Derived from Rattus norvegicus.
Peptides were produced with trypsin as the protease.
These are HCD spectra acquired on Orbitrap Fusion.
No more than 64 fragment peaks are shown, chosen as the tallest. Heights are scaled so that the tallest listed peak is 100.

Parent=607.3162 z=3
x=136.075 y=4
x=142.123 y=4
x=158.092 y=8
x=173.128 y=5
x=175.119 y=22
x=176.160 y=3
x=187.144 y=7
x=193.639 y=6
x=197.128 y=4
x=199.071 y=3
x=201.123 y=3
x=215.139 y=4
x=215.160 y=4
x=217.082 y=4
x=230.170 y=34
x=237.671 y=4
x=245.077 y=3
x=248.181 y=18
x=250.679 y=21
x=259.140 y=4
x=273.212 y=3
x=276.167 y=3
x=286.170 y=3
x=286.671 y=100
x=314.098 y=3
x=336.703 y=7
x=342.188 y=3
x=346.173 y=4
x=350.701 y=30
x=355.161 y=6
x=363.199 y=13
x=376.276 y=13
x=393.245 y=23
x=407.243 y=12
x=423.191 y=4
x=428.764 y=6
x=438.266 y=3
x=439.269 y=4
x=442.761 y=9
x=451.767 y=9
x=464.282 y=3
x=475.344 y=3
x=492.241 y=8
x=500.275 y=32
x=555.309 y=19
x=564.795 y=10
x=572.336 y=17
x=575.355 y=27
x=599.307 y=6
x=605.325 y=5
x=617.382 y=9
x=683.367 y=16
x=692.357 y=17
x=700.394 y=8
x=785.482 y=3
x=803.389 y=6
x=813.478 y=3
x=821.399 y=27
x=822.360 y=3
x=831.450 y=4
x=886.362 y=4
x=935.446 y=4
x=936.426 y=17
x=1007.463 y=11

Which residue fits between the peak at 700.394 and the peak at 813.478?
Gap: 113.084 | Match: leucine or isoleucine (L/I) | Residue mass: 113.084

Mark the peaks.
y1 (175.119), y2 (276.167), y3 (363.199), y4 (492.241), y5 (605.325), y6 (692.357), y7 (821.399), y8 (936.426), y9 (1007.463), b1^2 (193.639), b3 (572.336), b3^2 (286.671), b4 (700.394), b4^2 (350.701), b5 (813.478), b5^2 (407.243), b6^2 (442.761), b7^2 (500.275), b8^2 (564.795), y1-NH3 (158.092), y2-NH3 (259.140), y3-NH3 (346.173), y7-H2O (803.389), b3-NH3 (555.309), b4-NH3 (683.367), b4-NH3^2 (342.188), b9-H2O^2 (599.307), a5 (785.482), int SL-CO (173.128), int ES-H2O (199.071), int SL (201.123), int ES (217.082), int DE (245.077), tag ion (230.170)

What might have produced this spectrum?
[TMT6plex]-RADQLADESLESTR (99%)

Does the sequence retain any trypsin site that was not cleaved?
The missed-cleavage count is 1, with no cut after R1.

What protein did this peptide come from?
Synaptosomal-associated protein 25 (Snap25, P60881), residues 17 to 30.

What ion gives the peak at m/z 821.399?
That's y7 at m/z 821.399, in other words the last 7 residues (ESLESTR), charge 1+.